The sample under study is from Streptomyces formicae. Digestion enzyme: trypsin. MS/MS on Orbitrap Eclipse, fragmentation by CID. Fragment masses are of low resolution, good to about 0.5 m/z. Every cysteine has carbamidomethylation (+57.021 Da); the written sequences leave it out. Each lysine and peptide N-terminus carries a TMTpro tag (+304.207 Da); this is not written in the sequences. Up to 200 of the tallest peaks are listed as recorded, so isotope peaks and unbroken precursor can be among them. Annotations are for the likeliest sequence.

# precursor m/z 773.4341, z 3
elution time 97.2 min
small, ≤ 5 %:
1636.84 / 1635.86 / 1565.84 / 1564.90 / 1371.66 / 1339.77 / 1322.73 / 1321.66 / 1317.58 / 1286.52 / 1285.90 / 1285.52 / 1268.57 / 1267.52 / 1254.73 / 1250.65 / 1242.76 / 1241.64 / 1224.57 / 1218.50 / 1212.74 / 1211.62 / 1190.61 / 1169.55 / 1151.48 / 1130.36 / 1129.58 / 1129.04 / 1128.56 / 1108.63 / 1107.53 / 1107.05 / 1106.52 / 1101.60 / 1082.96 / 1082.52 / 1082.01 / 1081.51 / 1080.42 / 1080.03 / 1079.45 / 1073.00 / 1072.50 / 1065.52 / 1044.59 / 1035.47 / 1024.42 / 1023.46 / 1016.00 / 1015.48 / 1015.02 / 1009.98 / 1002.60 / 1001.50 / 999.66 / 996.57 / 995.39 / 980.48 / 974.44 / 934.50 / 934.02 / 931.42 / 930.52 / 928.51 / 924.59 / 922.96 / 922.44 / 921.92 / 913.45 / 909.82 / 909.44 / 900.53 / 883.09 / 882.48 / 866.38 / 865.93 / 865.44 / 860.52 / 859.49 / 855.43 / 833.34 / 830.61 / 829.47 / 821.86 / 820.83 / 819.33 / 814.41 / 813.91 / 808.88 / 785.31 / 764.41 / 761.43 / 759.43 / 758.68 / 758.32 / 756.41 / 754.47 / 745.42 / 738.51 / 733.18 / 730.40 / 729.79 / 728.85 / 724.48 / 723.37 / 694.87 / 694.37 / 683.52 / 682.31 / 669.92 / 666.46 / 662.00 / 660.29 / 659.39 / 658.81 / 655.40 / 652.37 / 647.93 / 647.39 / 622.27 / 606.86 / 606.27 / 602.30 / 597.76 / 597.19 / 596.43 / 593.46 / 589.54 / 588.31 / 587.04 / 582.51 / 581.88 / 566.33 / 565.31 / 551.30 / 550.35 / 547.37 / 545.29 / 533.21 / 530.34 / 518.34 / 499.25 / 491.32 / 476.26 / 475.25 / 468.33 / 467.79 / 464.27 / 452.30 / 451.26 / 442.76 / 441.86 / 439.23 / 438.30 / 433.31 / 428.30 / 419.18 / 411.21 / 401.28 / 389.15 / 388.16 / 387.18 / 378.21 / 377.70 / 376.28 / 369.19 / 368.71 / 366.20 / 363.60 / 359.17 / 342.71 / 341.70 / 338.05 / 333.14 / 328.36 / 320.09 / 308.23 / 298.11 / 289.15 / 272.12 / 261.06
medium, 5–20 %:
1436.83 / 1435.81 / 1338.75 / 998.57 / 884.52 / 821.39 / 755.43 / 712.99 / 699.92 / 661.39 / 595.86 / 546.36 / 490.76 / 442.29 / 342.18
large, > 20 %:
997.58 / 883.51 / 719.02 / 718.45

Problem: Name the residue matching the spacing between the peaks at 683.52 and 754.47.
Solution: Observed 70.95, residue mass 71.04, matched to alanine (A).

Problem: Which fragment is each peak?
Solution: 659.39 = y5, 829.47 = y7 +AV, 997.58 = y9 +PA, 1128.56 = y10 +M, 1338.75 = y12 +PL, 1435.81 = y13 +P, 718.45 = y13++, 433.31 = b2 +AG, 546.36 = b3 +L, 683.52 = b4 +H, 342.18 = b4++, 754.47 = b5 +A, 377.70 = b5++, 883.51 = b6 +E, 442.29 = b6++, 595.86 = b9++ +PPL, 882.48 = y8-H2O, 865.44 = b6-H2O, 518.34 = a3, 490.76 = b7++ or y9-NH3++, 547.37 = b3 isotope, 660.29 = y5 isotope, 884.52 = b6 isotope, 998.57 = y9 isotope, 1339.77 = y12 isotope, 1436.83 = y13 isotope

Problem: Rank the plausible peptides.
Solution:
1) AGLHAEPPLMPAAVEELLR | almost certain

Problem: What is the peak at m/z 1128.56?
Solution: m/z 1128.56 represents y10, namely the last 10 residues (MPAAVEELLR), charge 1+.